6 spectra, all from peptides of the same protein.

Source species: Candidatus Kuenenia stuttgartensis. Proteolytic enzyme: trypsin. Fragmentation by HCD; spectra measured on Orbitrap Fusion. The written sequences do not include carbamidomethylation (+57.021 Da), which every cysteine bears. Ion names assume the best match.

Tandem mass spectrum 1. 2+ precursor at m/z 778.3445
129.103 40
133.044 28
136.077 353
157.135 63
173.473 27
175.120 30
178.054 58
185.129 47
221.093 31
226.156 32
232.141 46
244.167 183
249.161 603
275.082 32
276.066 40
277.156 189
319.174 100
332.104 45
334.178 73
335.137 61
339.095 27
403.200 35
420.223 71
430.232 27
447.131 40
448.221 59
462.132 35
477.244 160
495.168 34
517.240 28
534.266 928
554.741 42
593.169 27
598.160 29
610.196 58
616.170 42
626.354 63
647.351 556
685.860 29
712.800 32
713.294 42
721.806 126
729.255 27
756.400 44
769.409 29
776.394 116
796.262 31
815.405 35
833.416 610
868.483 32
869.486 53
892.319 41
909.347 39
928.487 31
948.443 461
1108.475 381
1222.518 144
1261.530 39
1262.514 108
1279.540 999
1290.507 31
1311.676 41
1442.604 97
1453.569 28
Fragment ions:
* 133.04 = imm(C(cam))
* 136.08 = imm(Y)
* 175.12 = y1
* 221.09 = internal-YG
* 232.14 = y2
* 249.16 = a2
* 275.08 = internal-NC
* 276.07 = internal-CD
* 277.16 = b2
* 319.17 = y3
* 332.10 = internal-GNC
* 334.18 = b3
* 335.14 = internal-YGN
* 403.20 = y4-NH3
* 420.22 = y4
* 447.13 = internal-GNCD
* 448.22 = b4
* 462.13 = internal-CDGE
* 477.24 = y5
* 495.17 = internal-YGNC
* 517.24 = y6-NH3
* 534.27 = y6
* 554.74 = y11 2+
* 647.35 = y7
* 712.80 = y14-H2O 2+
* 713.29 = y14-NH3 2+
* 721.81 = y14 2+
* 776.39 = y8
* 815.41 = y9-H2O
* 833.42 = y9
* 892.32 = b8-NH3
* 909.35 = b8
* 948.44 = y10
* 1108.48 = y11
* 1222.52 = y12
* 1261.53 = y13-H2O
* 1262.51 = y13-NH3
* 1279.54 = y13
* 1442.60 = y14
Best candidate: IYGNCDGEIGGTSGR
Estimated confidence: high, 99%

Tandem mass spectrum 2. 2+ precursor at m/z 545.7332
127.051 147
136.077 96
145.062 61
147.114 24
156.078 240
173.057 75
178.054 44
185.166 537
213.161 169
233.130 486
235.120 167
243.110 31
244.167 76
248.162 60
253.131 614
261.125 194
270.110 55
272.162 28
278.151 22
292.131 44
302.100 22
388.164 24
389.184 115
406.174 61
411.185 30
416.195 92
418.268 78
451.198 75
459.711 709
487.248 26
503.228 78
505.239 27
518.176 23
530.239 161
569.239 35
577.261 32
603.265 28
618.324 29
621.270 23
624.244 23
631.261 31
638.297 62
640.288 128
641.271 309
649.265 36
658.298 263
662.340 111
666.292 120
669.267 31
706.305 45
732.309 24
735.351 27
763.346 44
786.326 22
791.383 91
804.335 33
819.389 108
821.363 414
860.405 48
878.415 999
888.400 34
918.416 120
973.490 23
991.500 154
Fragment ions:
* 136.08 = imm(Y)
* 145.06 = a2
* 156.08 = y1
* 173.06 = b2
* 233.13 = internal-PY-CO
* 235.12 = y2-H2O
* 243.11 = internal-QN
* 253.13 = y2
* 261.13 = internal-PY
* 270.11 = b3
* 292.13 = internal-YQ
* 389.18 = internal-PYQ
* 406.17 = internal-YQN
* 411.19 = y6 2+
* 416.20 = y3
* 451.20 = y7-NH3 2+
* 459.71 = y7 2+
* 503.23 = internal-PYQN
* 530.24 = y4
* 569.24 = internal-YQNY
* 641.27 = y5-NH3
* 658.30 = y5
* 666.29 = internal-PYQNY
* 763.35 = internal-PYQNYP
* 804.34 = y6-NH3
* 821.36 = y6
* 918.42 = y7
Best candidate: GDPYQNYPH
Estimated confidence: high, 99%

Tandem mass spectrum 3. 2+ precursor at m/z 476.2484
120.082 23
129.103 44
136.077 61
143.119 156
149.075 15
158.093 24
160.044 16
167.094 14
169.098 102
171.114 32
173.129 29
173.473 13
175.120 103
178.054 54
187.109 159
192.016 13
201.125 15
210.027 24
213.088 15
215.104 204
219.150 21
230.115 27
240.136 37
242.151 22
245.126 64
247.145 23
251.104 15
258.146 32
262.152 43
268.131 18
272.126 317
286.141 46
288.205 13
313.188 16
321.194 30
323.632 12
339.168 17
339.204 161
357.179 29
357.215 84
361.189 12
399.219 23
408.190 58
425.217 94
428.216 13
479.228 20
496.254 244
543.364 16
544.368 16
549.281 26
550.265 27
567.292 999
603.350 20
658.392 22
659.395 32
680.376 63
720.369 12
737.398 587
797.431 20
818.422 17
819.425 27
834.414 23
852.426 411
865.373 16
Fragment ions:
* 136.08 = imm(Y)
* 143.12 = internal-GI-CO
* 158.09 = y1-NH3
* 171.11 = internal-GI
* 175.12 = y1
* 187.11 = a2
* 215.10 = b2
* 242.15 = internal-GIA
* 245.13 = y2-NH3
* 251.10 = internal-YS
* 262.15 = y2
* 272.13 = b3
* 286.14 = internal-DGI
* 313.19 = internal-GIAA
* 357.18 = internal-DGIA
* 408.19 = y3-NH3
* 425.22 = y3
* 479.23 = y4-NH3
* 496.25 = y4
* 549.28 = y5-H2O
* 550.27 = y5-NH3
* 567.29 = y5
* 680.38 = y6
* 720.37 = y7-NH3
* 737.40 = y7
* 834.41 = y8-H2O
* 852.43 = y8
Best candidate: VDGIAAYSR
Estimated confidence: high, 99%

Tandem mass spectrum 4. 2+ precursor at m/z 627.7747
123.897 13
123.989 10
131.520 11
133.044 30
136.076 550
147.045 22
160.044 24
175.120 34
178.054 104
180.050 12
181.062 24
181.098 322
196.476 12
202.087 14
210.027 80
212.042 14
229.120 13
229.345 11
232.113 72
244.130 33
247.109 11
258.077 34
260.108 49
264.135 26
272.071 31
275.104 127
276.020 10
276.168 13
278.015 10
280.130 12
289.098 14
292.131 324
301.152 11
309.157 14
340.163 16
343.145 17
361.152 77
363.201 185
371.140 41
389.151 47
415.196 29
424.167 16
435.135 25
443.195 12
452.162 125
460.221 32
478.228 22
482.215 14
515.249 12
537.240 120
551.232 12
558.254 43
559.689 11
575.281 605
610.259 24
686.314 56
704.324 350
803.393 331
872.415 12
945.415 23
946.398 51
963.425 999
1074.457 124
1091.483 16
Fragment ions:
* 133.04 = imm(C(cam))
* 136.08 = imm(Y)
* 175.12 = y1
* 229.12 = internal-VE
* 232.11 = internal-CV-CO
* 260.11 = internal-CV
* 264.14 = a2
* 275.10 = b2-NH3
* 276.17 = y2
* 289.10 = internal-QC
* 292.13 = b2
* 363.20 = y3
* 371.14 = internal-CVE-H2O
* 389.15 = internal-CVE
* 424.17 = a3
* 435.14 = b3-NH3
* 452.16 = b3
* 460.22 = y4-H2O
* 478.23 = y4
* 482.22 = y8 2+
* 537.24 = y9-H2O 2+
* 551.23 = b4
* 558.25 = y5-NH3
* 575.28 = y5
* 686.31 = y6-H2O
* 704.32 = y6
* 803.39 = y7
* 945.42 = y8-H2O
* 946.40 = y8-NH3
* 963.43 = y8
* 1074.46 = y9-NH3
* 1091.48 = y9
Best candidate: YQCVEPDSTR
Estimated confidence: high, 99%

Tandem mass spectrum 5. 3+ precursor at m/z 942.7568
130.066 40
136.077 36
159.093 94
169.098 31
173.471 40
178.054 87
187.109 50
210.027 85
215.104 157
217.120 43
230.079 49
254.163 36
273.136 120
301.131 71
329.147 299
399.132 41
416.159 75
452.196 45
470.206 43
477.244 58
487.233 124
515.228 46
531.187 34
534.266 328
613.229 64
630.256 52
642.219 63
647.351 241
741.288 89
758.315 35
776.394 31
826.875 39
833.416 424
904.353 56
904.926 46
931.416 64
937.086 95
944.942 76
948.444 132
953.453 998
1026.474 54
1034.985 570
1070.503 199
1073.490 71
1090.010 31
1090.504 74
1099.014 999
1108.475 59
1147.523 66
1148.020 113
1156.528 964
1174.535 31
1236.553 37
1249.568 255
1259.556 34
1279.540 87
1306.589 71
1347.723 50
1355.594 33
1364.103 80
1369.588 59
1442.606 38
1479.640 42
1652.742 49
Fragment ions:
* 136.08 = imm(Y)
* 159.09 = imm(W)
* 187.11 = a2
* 215.10 = b2
* 230.08 = internal-DN
* 254.16 = internal-PR
* 273.14 = internal-NW-CO
* 301.13 = internal-NW
* 329.15 = b3
* 416.16 = internal-DNW
* 477.24 = y5
* 487.23 = a4
* 515.23 = b4
* 531.19 = internal-DNWD
* 534.27 = y6
* 613.23 = b5-NH3
* 630.26 = b5
* 647.35 = y7
* 741.29 = b7-NH3
* 758.32 = b7
* 776.39 = y8
* 826.88 = y16 2+
* 833.42 = y9
* 904.35 = b8-NH3
* 904.93 = y17 2+
* 931.42 = y10-NH3
* 937.09 = p-NH3 3+
* 944.94 = y18-NH3 2+
* 948.44 = y10
* 953.45 = y18 2+
* 1026.47 = y19-NH3 2+
* 1034.99 = y19 2+
* 1070.50 = y20 2+
* 1090.01 = y21-H2O 2+
* 1090.50 = y21-NH3 2+
* 1099.01 = y21 2+
* 1108.48 = y11
* 1147.52 = y22-H2O 2+
* 1148.02 = y22-NH3 2+
* 1156.53 = y22 2+
* 1174.54 = b10
* 1249.57 = y23 2+
* 1279.54 = y13
* 1306.59 = y24 2+
* 1355.59 = y25-NH3 2+
* 1364.10 = y25 2+
* 1442.61 = y14
* 1652.74 = y16
Best candidate: VDNWDGAYPRPIYGNCDGEIGGTSGR
Estimated confidence: high, 99%

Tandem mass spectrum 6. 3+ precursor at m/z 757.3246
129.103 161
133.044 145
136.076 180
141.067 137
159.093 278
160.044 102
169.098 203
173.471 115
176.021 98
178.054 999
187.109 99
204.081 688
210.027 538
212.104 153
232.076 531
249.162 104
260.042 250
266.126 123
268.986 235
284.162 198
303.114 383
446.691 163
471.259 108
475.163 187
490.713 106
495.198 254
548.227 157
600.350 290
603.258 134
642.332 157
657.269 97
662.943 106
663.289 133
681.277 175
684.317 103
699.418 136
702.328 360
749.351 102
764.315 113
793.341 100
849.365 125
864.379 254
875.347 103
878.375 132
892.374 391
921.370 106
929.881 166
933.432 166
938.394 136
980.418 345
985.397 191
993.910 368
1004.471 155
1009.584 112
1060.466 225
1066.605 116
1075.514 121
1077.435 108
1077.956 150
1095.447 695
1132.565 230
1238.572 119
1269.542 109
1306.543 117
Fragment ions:
* 133.04 = a1
* 136.08 = imm(Y)
* 159.09 = imm(W)
* 169.10 = y2-H2O
* 187.11 = y2
* 204.08 = a2
* 212.10 = internal-PN
* 232.08 = b2
* 266.13 = internal-HQ
* 284.16 = y3
* 303.11 = b3
* 475.16 = b5
* 490.71 = b9 2+
* 495.20 = internal-NDHQ
* 548.23 = b10 2+
* 603.26 = b6
* 684.32 = b7-H2O
* 702.33 = b7
* 764.32 = internal-PNWNDH
* 921.37 = b16-NH3 2+
* 929.88 = b16 2+
* 980.42 = b9
* 985.40 = b17-NH3 2+
* 993.91 = b17 2+
* 1060.47 = y9-H2O
* 1077.44 = b10-H2O
* 1077.96 = b19 2+
* 1095.45 = b10
* 1306.54 = b12
Best candidate: CAAGDKVYDDPNWNDHQPAP
Estimated confidence: high, 99%

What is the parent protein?
Hydrazine synthase subunit alpha (kuste2861, Q1Q0T2, Kuenenia stuttgartiensis).

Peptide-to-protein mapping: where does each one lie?
GDPYQNYPH (70-78), VDNWDGAYPRPIYGNCDGEIGGTSGR (288-313), IYGNCDGEIGGTSGR (299-313), CAAGDKVYDDPNWNDHQPAP (395-414), YQCVEPDSTR (495-504), VDGIAAYSR (706-714).

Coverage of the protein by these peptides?
They account for 74 of the protein's 809 residues (9%).